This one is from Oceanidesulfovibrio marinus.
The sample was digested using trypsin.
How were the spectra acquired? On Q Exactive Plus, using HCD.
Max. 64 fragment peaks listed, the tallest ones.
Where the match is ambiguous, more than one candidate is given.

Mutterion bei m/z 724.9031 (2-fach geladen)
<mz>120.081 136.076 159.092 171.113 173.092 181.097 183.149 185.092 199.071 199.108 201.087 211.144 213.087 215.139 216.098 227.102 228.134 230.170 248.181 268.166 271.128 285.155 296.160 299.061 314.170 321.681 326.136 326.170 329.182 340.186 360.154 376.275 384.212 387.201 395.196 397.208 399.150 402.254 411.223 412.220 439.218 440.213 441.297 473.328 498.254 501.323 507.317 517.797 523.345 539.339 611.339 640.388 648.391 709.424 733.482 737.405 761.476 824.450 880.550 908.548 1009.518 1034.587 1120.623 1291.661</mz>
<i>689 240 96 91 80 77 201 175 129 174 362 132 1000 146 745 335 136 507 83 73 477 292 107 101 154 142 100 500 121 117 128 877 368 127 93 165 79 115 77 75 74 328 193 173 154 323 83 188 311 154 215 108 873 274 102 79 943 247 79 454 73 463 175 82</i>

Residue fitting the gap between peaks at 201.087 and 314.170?
The gap equals 113.083 and corresponds to leucine or isoleucine (L/I), which has a residue mass of 113.084.

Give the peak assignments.
376.275	y1
120.081	Imm-F
230.170	tag ion
326.170	int(PLD)
1034.587	y6
201.087	b2
523.345	y2
709.424	y3
824.450	y4
517.797	y6^2+
397.208	b4-H2O
314.170	b3
296.160	b3-H2O
159.092	Imm-W
173.092	a2

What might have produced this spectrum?
EALTPLDWFK[+229.1629]
P(correct): 99%
Runners-up: none